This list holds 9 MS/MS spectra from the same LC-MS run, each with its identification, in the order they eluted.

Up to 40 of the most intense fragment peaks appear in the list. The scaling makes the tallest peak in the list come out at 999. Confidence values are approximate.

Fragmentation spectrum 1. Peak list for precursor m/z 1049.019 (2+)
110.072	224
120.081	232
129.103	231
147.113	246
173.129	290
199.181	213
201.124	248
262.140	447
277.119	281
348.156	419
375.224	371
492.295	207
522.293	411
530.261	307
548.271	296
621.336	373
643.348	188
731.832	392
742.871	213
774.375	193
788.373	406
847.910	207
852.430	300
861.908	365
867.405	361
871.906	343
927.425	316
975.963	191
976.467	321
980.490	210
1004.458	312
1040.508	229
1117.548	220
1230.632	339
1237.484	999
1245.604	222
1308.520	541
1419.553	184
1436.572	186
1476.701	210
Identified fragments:
110.072 → immonium H
120.081 → immonium F
129.103 → y1-H2O
147.113 → y1
199.181 → a2
262.140 → y2
375.224 → y3
492.295 → b4
522.293 → y4
621.336 → b5
731.832 → b12(2+)
788.373 → b13(2+)
852.430 → y7
861.908 → b14(2+)
867.405 → b7
871.906 → y14(2+)
927.425 → y15-NH3(2+)
975.963 → b16(2+)
976.467 → a8
980.490 → y8
1004.458 → b8
1040.508 → parent-NH3(2+)
1117.548 → b9
1230.632 → y10
1245.604 → b10
1476.701 → y12
Rank 1: IIQHEMDHLQGC(+57.02)LFIDK - 99%
Molecular formula: C92H145N25O27S2
Theoretical neutral mass: 2096.0183 Da
Bond coverage: 12 of 16
Order not shown by the fragments: I1-Q3, M6-D7, G11-C12

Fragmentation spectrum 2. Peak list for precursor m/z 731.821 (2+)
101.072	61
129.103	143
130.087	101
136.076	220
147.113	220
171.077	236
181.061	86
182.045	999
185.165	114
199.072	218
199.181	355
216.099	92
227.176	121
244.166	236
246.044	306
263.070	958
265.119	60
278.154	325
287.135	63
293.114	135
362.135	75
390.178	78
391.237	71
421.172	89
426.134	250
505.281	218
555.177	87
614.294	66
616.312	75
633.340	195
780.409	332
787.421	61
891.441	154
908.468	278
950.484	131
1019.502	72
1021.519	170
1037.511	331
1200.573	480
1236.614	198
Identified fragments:
101.072 → immonium Q
129.103 → y1-H2O
130.087 → y1-NH3
136.076 → immonium Y
147.113 → y1
199.072 → b2-CH4SO
263.070 → b2
265.119 → int(YE-CO)
278.154 → y2
293.114 → int(YE)
362.135 → b3-CH4SO
390.178 → int(FQN)
391.237 → y3
421.172 → int(YEQ)
426.134 → b3
505.281 → y4
555.177 → b4
616.312 → y5-NH3
633.340 → y5
780.409 → y6
891.441 → y7-NH3
908.468 → y7
1019.502 → y8-H2O
1037.511 → y8
1200.573 → y9
Rank 1: DM(+15.99)YEQFQNIMK - 99%
Molecular formula: C63H95N15O21S2
Theoretical neutral mass: 1461.6268 Da
Bond coverage: 9 of 10
Order not shown by the fragments: D1-M2
Looks chimeric with: LISQAYEVLSDPK (2+), giving b2 227.176, y2 244.166, y7 787.421, y8 950.484, y9 1021.519, y11 1236.614

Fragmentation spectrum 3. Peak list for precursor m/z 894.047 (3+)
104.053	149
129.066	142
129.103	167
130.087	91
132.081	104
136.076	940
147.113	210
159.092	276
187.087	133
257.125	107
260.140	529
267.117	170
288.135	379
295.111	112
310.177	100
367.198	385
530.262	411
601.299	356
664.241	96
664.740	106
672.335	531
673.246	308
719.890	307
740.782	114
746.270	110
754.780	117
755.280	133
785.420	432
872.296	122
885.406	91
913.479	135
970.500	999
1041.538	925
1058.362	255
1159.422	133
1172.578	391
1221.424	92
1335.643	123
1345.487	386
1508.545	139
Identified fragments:
104.053 → immonium M
129.066 → int(AG)
129.103 → y1-H2O
130.087 → y1-NH3
136.076 → immonium Y
147.113 → y1
159.092 → immonium W
257.125 → y4-NH3(2+)
260.140 → a2
267.117 → int(YM-CO)
288.135 → b2
295.111 → int(YM)
310.177 → y2
367.198 → y3
530.262 → y4
601.299 → y5
664.241 → b12-H2O(2+)
664.740 → b12-NH3(2+)
672.335 → y6
673.246 → b12(2+)
746.270 → b13-NH3(2+)
754.780 → b13(2+)
755.280 → b13(2+)+i
785.420 → y7
913.479 → y8
970.500 → y9
1041.538 → y10
1159.422 → b10
1172.578 → y11
1335.643 → y12
1345.487 → b12
1508.545 → b13
Rank 1: TWGC(+57.02)SHNNSDGEYMAGQLAAYGYK - 99%
Molecular formula: C115H162N32O39S2
Theoretical neutral mass: 2679.1118 Da
Bond coverage: 14 of 23
Order not shown by the fragments: T1-W2, G3-D10, G11-E12

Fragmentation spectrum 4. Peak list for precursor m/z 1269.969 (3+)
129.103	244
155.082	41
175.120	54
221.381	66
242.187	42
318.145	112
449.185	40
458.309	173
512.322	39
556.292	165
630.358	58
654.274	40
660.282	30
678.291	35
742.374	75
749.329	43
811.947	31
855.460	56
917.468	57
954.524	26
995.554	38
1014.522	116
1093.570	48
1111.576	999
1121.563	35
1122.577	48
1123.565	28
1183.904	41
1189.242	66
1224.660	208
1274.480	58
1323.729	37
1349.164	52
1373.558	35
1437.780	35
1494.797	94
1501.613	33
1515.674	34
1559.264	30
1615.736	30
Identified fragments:
155.082 → int(PG)
175.120 → y1
242.187 → b2
318.145 → int(PGY)
449.185 → int(PGYM)
458.309 → y4
556.292 → y11(2+)
630.358 → y6
742.374 → y7-NH3
749.329 → b14-H2O(2+)
811.947 → y16(2+)
917.468 → y9
1014.522 → y10
1093.570 → y11-H2O
1111.576 → y11
1189.242 → y34(3+)
1224.660 → y12
1323.729 → y13
1437.780 → y14
1494.797 → y15
1515.674 → b14
1559.264 → y30(2+)
Rank 1: IKPGYMGTAASC(+57.02)YDVQVIDDKGNVLPPGTEGDIGIR with an M+1 precursor - 90%
Molecular formula: C165H264N44O55S2
Theoretical neutral mass: 3805.8655 Da
Bond coverage: 14 of 35
Order not shown by the fragments: I1-K2, P3-M6, G7-D14, V15-D20, G28-E30, G31-D32, I33-I35

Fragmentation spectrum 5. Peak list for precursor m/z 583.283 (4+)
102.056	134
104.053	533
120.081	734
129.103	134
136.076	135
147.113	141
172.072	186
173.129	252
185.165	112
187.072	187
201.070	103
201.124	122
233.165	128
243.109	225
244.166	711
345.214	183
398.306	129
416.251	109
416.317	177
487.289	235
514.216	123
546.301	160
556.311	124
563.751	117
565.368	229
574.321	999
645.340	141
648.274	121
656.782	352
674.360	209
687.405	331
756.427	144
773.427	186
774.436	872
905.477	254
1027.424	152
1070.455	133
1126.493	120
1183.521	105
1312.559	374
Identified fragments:
102.056 → immonium E
104.053 → immonium M
120.081 → immonium F
129.103 → y1-H2O
147.113 → y1
172.072 → b2
173.129 → int(SL-CO)
187.072 → int(EG)
201.124 → int(SL)
243.109 → b3
244.166 → y2
345.214 → y3
416.251 → y4
487.289 → y5
514.216 → b10(2+)
556.311 → y6-H2O
563.751 → b11(2+)
574.321 → y6
648.274 → b13-NH3(2+)
656.782 → b13(2+)
687.405 → y7
756.427 → y8-H2O
774.436 → y8
905.477 → y9
1027.424 → b10
1126.493 → b11
1183.521 → b12
1312.559 → b13
Rank 1: NGANEGFHEAVGEIMSLSAATPK - 99%
Molecular formula: C99H156N28O35S
Theoretical neutral mass: 2329.1009 Da
Bond coverage: 15 of 22
Order not shown by the fragments: N1-G2, N4-A10

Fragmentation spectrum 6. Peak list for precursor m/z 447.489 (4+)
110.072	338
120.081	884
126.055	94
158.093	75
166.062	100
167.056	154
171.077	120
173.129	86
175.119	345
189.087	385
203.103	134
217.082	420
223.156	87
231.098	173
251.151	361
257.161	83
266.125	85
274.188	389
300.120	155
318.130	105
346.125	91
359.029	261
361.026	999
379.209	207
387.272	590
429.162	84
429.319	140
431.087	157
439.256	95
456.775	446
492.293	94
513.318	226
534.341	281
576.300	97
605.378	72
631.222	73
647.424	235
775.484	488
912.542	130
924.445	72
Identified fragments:
110.072 → immonium H
120.081 → immonium F
158.093 → y1-NH3
175.119 → y1
189.087 → a2
203.103 → int(ET-CO)
217.082 → b2
223.156 → int(LH-CO)
231.098 → int(ET)
251.151 → int(LH)
257.161 → y2-NH3
266.125 → int(HQ)
274.188 → y2
300.120 → b3-H2O
318.130 → b3
346.125 → int(TED)
379.209 → int(LHQ)
387.272 → y3
429.162 → b4-H2O
456.775 → y7(2+)
492.293 → int(ILHQ)
513.318 → y8(2+)
534.341 → y4
631.222 → b6-H2O
647.424 → y5
775.484 → y6
912.542 → y7
Rank 1: SETEDSILHQLFIVR - 99%
Molecular formula: C79H127N21O26
Theoretical neutral mass: 1785.9261 Da
Bond coverage: 10 of 14
Order not shown by the fragments: S1-E2, E4-I7

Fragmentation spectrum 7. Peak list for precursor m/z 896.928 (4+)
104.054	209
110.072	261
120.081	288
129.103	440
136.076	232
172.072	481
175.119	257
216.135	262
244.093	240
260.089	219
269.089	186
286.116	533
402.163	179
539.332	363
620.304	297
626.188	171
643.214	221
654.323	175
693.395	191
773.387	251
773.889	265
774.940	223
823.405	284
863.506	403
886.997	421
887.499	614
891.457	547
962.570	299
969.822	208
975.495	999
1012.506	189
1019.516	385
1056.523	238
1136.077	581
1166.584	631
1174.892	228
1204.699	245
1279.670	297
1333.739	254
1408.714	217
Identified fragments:
104.054 → immonium M
110.072 → immonium H
120.081 → immonium F
172.072 → b2
175.119 → y1
244.093 → int(NE)
269.089 → b3-NH3
286.116 → b3
620.304 → y5
643.214 → b6-NH3
654.323 → int(PAENNK)
773.387 → y13(2+)
773.889 → y13(2+)+i
891.457 → y8
975.495 → y25(3+)
1019.516 → y9
1056.523 → y27(3+)
1136.077 → y19(2+)
1166.584 → y10
1279.670 → y11
1408.714 → y12
Rank 1: NGNMNEPAENNKPELTWVHEIFQGTLTNETR with an M+1 precursor - 85%
Molecular formula: C153H235N45O53S
Theoretical neutral mass: 3582.6798 Da
Bond coverage: 13 of 30
Order not shown by the fragments: N1-G2, N5-E6, P7-K12, P13-V18, G24-L26, T27-T30

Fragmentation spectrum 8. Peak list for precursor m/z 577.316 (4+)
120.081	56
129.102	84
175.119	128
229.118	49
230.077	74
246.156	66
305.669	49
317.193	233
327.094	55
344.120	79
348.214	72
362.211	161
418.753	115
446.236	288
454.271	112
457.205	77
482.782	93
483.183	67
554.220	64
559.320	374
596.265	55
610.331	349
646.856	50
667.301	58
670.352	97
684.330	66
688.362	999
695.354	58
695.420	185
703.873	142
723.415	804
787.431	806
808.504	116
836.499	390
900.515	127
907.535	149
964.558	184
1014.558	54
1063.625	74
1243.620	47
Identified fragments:
175.119 → y1
229.118 → int(VE)
230.077 → int(DN)
246.156 → y2
305.669 → b6(2+)
317.193 → y3
344.120 → int(DNN)
362.211 → b7(2+)
418.753 → b8(2+)
446.236 → y4
454.271 → b9(2+)
457.205 → int(DNNL)
482.782 → b10(2+)
559.320 → y5
610.331 → b6
646.856 → b13(2+)
670.352 → y6-H2O
688.362 → y6
695.354 → b14-NH3(2+)
695.420 → a7
703.873 → b14(2+)
723.415 → b7
787.431 → y7
808.504 → a8
836.499 → b8
900.515 → y8
907.535 → b9
964.558 → b10
1014.558 → y9
1063.625 → b11
1243.620 → y11
Rank 1: RPGLEGLLAGVDNNLVELEAAR - 99%
Molecular formula: C99H168N30O33
Theoretical neutral mass: 2305.2390 Da
Bond coverage: 15 of 21
Order not shown by the fragments: R1-G6, D12-N13

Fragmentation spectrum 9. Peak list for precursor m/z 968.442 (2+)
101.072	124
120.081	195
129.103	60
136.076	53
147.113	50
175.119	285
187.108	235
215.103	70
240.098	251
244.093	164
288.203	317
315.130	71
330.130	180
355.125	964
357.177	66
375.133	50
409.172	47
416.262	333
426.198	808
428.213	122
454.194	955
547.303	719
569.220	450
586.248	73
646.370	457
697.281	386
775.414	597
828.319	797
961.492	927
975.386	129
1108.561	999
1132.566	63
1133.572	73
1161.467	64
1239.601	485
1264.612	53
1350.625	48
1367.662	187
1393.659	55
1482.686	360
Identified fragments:
101.072 → immonium Q
120.081 → immonium F
175.119 → y1
187.108 → int(DV-CO)
215.103 → int(DV)
240.098 → b2
244.093 → int(QD)
288.203 → y2
330.130 → int(DVD)
355.125 → b3
375.133 → int(DQM)
416.262 → y3
426.198 → a4
454.194 → b4
547.303 → y4
569.220 → b5
646.370 → y5
697.281 → b6
775.414 → y6
828.319 → b7
961.492 → y7
975.386 → b8
1108.561 → y8
1161.467 → b9
1239.601 → y9
1350.625 → y10-NH3
1367.662 → y10
1482.686 → y11
Rank 1: (-17.03)-QQDVDQMFWEVMQLR - 99%
Molecular formula: C85H126N22O26S2
Theoretical neutral mass: 1934.8655 Da
Bond coverage: 13 of 14
Order not shown by the fragments: Q1-Q2

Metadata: The sample analysed here came from Homo sapiens. Sample conditions: material: kidney tissue; method: LC-MS/MS, Q Exactive HF. The protein sample was treated with trypsin for digestion. The fragmentation method was HCD.